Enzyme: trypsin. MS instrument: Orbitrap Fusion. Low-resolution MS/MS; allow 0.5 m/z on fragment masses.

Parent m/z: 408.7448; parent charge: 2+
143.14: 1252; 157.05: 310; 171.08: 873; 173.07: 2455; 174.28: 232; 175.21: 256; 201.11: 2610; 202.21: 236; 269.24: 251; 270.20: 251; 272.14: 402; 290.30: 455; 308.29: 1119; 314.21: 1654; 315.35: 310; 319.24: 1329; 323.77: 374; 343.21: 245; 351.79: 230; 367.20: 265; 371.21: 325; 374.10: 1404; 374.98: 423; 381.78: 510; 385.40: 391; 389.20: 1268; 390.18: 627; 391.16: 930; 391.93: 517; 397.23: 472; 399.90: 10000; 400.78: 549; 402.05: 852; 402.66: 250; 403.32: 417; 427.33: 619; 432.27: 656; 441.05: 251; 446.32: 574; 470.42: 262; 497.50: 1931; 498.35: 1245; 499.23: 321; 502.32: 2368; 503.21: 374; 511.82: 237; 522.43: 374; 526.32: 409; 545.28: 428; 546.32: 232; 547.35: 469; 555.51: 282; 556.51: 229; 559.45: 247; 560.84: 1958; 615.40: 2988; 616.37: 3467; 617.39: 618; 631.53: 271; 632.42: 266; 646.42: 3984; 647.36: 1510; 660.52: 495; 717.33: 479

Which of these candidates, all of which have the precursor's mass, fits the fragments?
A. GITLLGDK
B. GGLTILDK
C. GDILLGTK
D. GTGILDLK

(A)

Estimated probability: 95%
Peak assignments: 399.90 p-18(2+); 646.42 y6; 647.36 y6+i; 319.24 y3; 143.14 a2; 498.35 b5; 171.08 b2; 432.27 y4; 545.28 y5; 272.14 b3; 385.40 b4; 499.23 b5+i; 555.51 b6; 367.20 b4-18